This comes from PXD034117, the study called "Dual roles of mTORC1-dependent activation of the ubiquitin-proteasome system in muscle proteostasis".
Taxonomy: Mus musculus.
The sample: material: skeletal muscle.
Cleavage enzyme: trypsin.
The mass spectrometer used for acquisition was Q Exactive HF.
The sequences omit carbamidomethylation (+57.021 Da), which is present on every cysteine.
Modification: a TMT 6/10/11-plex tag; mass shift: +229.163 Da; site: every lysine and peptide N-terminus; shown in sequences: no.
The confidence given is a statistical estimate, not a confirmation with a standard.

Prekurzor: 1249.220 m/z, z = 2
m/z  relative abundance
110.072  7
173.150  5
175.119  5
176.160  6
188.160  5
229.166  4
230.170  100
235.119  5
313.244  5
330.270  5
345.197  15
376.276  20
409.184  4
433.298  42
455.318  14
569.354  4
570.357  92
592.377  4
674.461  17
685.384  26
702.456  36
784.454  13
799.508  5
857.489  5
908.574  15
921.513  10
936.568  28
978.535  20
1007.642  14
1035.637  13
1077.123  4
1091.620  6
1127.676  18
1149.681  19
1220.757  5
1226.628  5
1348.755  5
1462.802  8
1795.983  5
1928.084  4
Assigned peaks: 230.170 cleaved tag, 570.357 y3, 433.298 y2, 702.456 b2, 936.568 b4, 685.384 y4, 376.276 y1, 978.535 y7, 1149.681 b6, 674.461 a2, 345.197 b1, 908.574 a4, 1007.642 a5, 455.318 int(KP), 784.454 y5, 1035.637 b5, 921.513 y6, 1462.802 y12, 110.072 immonium H, 1091.620 y8, 1348.755 y11, 235.119 int(PH), 857.489 b12(2+), 1795.983 y15, 799.508 b3, 592.377 int(KPH), 1077.123 y16(2+), 409.184 int(GHVD), 1928.084 b14
Best candidate: DKPHVNVGTIGHVDHGK
Conf.: 99%
Alternative assignments: none close
Mods: only the fixed ones; Monoisotopic mass: 2496.4170 Da; Explained intensity: 89%; Cleavages seen: 14 of 16; Protein: Elongation factor Tu, mitochondrial (Tufm, Q8BFR5); Taxon: Mus musculus; Order not fixed by the main ion series: V7-T9